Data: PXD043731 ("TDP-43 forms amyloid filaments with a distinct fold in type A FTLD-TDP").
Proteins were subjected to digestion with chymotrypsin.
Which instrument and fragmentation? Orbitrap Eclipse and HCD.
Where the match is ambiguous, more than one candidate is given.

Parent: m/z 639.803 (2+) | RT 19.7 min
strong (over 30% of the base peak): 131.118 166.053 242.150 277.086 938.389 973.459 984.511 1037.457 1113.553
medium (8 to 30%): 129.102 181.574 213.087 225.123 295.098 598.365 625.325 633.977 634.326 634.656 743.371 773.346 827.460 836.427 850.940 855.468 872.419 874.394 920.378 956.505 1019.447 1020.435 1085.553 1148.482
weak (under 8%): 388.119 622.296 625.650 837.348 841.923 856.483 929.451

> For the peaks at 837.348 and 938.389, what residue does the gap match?
The match is threonine (T): gap 101.041, residue mass 101.048.

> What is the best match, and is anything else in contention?
LQVTRQEEEM[Oxidation] (prob. 0.99)

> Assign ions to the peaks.
y1 = 166.053, b2-NH3 = 225.123, b2 = 242.150, y2-H2O = 277.086, y2 = 295.098, b5 = 598.365, y6-CH4SO = 773.346, y6 = 837.348, b7 = 855.468, y7-CH4SO = 874.394, y7-H2O = 920.378, y7 = 938.389, y8-CH4SO = 973.459, b8 = 984.511, y8-H2O = 1019.447, y8-NH3 = 1020.435, y8 = 1037.457, a9 = 1085.553, b9 = 1113.553, y9-NH3 = 1148.482

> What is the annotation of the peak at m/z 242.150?
You are looking at b2 at m/z 242.150, which corresponds to the first 2 residues (LQ), charge 1+.

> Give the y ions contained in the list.
y1, y2, y6, y7 and y8.